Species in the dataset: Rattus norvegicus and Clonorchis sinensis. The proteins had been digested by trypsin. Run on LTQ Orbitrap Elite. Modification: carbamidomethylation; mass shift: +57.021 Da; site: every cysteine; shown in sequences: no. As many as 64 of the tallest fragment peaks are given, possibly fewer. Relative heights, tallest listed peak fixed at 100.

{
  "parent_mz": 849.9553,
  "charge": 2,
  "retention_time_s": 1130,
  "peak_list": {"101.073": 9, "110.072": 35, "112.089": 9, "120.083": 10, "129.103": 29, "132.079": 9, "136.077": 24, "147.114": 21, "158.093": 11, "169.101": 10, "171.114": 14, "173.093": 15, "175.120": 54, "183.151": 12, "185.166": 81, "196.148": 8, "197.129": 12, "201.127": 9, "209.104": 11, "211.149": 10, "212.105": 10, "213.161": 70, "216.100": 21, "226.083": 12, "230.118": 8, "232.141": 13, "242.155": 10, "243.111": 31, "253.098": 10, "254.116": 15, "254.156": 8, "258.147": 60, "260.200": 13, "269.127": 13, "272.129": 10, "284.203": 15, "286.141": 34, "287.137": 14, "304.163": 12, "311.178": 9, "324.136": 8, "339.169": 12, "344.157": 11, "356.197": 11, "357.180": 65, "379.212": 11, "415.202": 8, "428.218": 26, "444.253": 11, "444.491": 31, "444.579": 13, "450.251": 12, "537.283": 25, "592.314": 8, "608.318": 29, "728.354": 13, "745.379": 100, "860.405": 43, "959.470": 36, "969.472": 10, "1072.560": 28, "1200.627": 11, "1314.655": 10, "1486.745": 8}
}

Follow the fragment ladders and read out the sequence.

The precursor, m/z 849.9553 with charge state 2+, has neutral mass 1697.896 Da.

y series (read from the C-terminus; start 19.018, water plus a proton):
y1 175.120: +156.102 = R
y2 232.141: +57.021 = G
y3 379.212: +147.071 = F
y4 450.251: +71.039 = A
y5 537.283: +87.032 = S
y6 608.318: +71.035 = A
y7 745.379: +137.061 = H
y8 860.405: +115.026 = D
y9 959.470: +99.065 = V
y10 1072.560: +113.090 = L/I
y11 1200.627: +128.067 = Q
y12 1314.655: +114.028 = N
y14 1486.745: +172.090 = a gap that fits A + T (order open)
Subtracting the last y ion from MH+: 212.16 = a gap that fits L/I + V (order open)

b ladder, starting at 1.007 for a proton, read from the N-terminus:
b2 213.161: +212.154 = a gap that fits L/I + V (order open)
b3 284.203: +71.042 = A

The complement of y 1314.655 lies 101.05 from b 284.203: T

Sequence with mass gaps: [gap 212.154]ATNQLVDHASAFGR. Read L as L or I.

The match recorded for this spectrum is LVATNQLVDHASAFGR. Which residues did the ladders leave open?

Gap 212.154 -> LV (212.152)
The peptide's calculated mass is 1697.885 Da.

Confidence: 99%
Assignments: Imm-Q = 101.073; Imm-H = 110.072; Imm-F = 120.083; y1-NH3+ = 158.093; int(VA) = 171.114; int(AT) = 173.093; y1+ = 175.120; a2+ = 185.166; int(HA) = 209.104; b2+ = 213.161; int(TN) = 216.100; y2+ = 232.141; int(NQ) = 243.111; int(ATN-H2O) = 269.127; b3+ = 284.203; int(ATN) = 287.137; int(TNQ) = 344.157; int(NQL) = 356.197; y3+ = 379.212; y4+ = 450.251; y5+ = 537.283; y6+ = 608.318; y7-NH3+ = 728.354; y7+ = 745.379; y8+ = 860.405; y9+ = 959.470; y10+ = 1072.560; y11+ = 1200.627; y12+ = 1314.655; y14+ = 1486.745